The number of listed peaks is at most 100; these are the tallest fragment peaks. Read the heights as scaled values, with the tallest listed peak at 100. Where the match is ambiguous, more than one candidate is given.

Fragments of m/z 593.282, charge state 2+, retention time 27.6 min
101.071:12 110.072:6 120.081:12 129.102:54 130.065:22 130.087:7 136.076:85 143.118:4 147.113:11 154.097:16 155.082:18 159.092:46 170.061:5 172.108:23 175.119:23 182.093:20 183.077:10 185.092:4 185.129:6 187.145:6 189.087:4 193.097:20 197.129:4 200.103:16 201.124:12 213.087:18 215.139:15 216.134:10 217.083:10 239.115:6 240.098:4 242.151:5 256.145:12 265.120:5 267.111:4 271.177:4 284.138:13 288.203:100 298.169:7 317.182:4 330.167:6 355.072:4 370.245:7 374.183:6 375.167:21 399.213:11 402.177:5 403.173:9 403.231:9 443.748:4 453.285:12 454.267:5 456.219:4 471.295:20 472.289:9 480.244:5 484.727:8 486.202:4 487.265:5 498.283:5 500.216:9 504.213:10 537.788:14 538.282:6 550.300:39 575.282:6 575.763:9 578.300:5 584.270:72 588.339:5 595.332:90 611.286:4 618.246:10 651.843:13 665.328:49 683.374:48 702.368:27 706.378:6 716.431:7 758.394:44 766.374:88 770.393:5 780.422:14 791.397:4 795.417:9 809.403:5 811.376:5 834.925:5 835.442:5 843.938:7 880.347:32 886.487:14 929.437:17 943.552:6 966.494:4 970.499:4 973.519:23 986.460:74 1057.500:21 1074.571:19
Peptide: QAGYTDFDLR, 0.99
Modifications: none
Calculated mass: 1184.5462 Da
Bonds covered: 9 of 9
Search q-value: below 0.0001
Order taken from the database: none
Peak annotations: 101.071 = a1; 120.081 = imm(F); 136.076 = imm(Y); 172.108 = a2; 175.119 = y1; 182.093 = b2-H2O; 183.077 = b2-NH3; 189.087 = int. TD-CO; 200.103 = b2; 217.083 = int. TD; 239.115 = b3-H2O; 240.098 = b3-NH3; 265.120 = int. YT; 271.177 = y2-NH3; 288.203 = y2; 402.177 = b4-H2O; 403.231 = y3; 456.219 = y7-H2O(2+); 484.727 = y8-H2O(2+); 504.213 = b5-NH3; 550.300 = y4; 665.328 = y5; 766.374 = y6; 880.347 = b8-H2O; 929.437 = y7; 986.460 = y8; 1057.500 = y9

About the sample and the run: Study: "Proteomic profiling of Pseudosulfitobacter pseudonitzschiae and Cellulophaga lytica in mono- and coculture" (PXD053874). Species listed for the study: Cellulophaga lytica and Pseudosulfitobacter pseudonitzschiae. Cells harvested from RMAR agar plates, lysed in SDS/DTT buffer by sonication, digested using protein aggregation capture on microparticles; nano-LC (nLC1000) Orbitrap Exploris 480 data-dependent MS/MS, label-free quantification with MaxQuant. Recorded for this sample: material: cells from agar colonies; medium: RMAR agar (1.2% agar). Cleavage enzyme: trypsin. Instrument = Orbitrap Exploris 480; fragmentation = HCD.